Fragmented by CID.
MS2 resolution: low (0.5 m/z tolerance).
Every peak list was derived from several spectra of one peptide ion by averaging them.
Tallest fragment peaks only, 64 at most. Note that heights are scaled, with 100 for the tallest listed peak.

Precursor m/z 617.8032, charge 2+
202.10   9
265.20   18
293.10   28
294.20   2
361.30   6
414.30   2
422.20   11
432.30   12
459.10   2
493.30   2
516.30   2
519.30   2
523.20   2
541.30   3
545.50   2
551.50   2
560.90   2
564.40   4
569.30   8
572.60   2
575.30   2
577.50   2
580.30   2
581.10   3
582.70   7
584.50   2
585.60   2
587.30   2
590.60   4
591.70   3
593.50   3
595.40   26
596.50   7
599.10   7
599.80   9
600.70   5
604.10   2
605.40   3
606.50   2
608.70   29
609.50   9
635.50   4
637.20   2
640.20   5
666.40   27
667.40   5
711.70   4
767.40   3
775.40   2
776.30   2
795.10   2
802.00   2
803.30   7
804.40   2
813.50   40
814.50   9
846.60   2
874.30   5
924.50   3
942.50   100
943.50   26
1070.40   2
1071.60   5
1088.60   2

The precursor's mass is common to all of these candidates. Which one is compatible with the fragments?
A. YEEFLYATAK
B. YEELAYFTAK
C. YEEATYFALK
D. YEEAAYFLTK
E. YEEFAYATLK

Which one? E, YEEFAYATLK.

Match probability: 99%
What each peak is: 942.50 y8 | 813.50 y7 | 608.70 precursor-H2O^2 | 293.10 b2 | 666.40 y6 | 595.40 y5 | 943.50 y8 13C | 265.20 a2 | 432.30 y4 | 422.20 b3 | 814.50 y7 13C | 569.30 b4 | 803.30 b6 | 596.50 y5 13C | 361.30 y3 | 640.20 b5 | 1071.60 y9 | 667.40 y6 13C | 874.30 b7 | 541.30 a4 | 924.50 y8-H2O | 775.40 a6 | 804.40 b6 13C | 414.30 y4-H2O